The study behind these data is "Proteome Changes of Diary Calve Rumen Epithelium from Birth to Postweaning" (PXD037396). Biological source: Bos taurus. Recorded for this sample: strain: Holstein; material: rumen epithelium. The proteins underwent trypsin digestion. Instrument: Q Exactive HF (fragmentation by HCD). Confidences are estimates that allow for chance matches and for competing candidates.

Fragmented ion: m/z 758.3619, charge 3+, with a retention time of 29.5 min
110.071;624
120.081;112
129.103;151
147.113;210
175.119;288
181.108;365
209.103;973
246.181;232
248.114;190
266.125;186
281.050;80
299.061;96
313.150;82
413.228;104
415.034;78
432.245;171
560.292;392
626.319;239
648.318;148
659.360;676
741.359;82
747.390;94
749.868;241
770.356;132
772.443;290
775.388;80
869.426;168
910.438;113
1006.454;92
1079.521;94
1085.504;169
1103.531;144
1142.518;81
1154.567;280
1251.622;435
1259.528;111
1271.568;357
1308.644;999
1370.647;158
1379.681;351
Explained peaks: 175.12 y1 +R; 413.23 y3 +TH; 560.29 y4 +F; 659.36 y5 +V; 772.44 y6 +I; 1259.53 b11; 749.87 y13-NH3++; 110.07 H immonium; 120.08 F immonium
Assignment: ESFQEHTVDGENQIVFTHR
Confidence: 90%
Modifications: none | Calculated monoisotopic mass: 2272.0509 Da | Precursor error: +5.7 ppm | Backbone bonds with an ion: 6 of 18 | Protein: Tenascin (TNC, F1MRZ6) | Taxon: Bos taurus | Observed mass: 2272.064 Da
Apparently also in the isolation window: HAGPPFYVTDGEVK (2+, m/z 758.88): 147.11 y1; 209.10 b2; 246.18 y2; 266.13 b3; 432.25 y4; 648.32 y6; 747.39 y7; 770.36 b7; 869.43 b8; 1085.50 b10; 1142.52 b11; 1154.57 y10; 1251.62 y11; 1271.57 b12; 1308.64 y12; 1379.68 y13